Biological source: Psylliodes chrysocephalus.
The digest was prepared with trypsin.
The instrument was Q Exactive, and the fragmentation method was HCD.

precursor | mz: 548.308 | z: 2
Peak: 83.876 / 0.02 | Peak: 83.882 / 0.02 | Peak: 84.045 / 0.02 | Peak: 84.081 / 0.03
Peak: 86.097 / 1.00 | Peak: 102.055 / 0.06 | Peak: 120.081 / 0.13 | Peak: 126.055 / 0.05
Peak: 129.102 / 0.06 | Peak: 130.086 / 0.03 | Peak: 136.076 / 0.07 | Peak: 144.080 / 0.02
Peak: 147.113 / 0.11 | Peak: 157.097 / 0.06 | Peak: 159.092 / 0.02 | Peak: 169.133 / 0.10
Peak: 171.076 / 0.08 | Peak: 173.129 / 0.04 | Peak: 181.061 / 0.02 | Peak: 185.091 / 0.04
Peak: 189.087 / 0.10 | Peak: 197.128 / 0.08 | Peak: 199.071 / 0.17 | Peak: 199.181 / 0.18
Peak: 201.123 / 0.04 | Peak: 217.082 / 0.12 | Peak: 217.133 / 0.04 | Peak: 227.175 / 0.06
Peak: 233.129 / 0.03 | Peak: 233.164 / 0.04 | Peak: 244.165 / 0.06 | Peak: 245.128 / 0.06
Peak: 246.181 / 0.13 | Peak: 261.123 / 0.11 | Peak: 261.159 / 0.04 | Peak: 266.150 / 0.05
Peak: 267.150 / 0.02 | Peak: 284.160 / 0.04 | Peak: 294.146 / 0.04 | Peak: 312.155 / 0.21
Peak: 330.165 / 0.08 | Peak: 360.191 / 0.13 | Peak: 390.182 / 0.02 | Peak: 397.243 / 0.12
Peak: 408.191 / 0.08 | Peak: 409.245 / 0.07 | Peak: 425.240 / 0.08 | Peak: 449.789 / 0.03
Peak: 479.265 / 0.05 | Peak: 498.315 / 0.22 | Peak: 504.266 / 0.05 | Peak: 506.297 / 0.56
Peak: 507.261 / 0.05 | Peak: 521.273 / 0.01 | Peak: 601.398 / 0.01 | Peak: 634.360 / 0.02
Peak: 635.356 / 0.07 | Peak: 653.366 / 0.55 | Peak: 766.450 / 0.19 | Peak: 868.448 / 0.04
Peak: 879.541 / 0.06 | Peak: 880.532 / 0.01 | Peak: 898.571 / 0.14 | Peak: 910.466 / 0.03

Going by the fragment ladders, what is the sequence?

Precursor m/z 548.308 at 2+ works out to 1094.601 Da neutral mass.

y ions, from the C-terminus, starting at water plus a proton (19.018):
y1 147.113: +128.095 = K
y2 246.181: +99.068 = V
y3 409.245: +163.064 = Y
y4 506.297: +97.052 = P
y5 653.366: +147.069 = F
y6 766.450: +113.084 = L/I
y7 879.541: +113.091 = L/I
From the final y ion to the whole peptide (MH+): 216.07 = a gap consistent with D + T, or E + S

b series, read from the N-terminus, beginning at a proton (1.007):
b2 217.082: +216.075 = a gap consistent with D + T, or E + S
b3 330.165: +113.083 = L/I

That gives [216.075]LLFPYVK; these steps do not settle the rest. Leu and Ile weigh the same, so both are written L.

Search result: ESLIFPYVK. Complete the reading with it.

216.075 = ES (calculated 216.075)
Whole peptide: calculated 1094.601 Da, measured 1094.601.

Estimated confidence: very high, 99%
Marked peaks: imm. E-18 84.045; imm. K-17 84.081; imm. L/I 86.097; a1 102.055; imm. F 120.081; y1-18 129.102; y1-17 130.086; imm. Y 136.076; y1 147.113; SL-28 internal 173.129; a2 189.087; b2-18 199.071; LI-28 internal 199.181; SL internal 201.123; b2 217.082; FP-28 internal 217.133; LI internal 227.175; PY-28 internal 233.129; IF-28 internal 233.164; FP internal 245.128; y2 246.181; PY internal 261.123; IF internal 261.159; b3-18 312.155; b3 330.165; PYV internal 360.191; FPY internal 408.191; y3 409.245; b4-18 425.240; y4 506.297; FPYV internal 507.261; IFPY internal 521.273; y5 653.366; y6 766.450; y7 879.541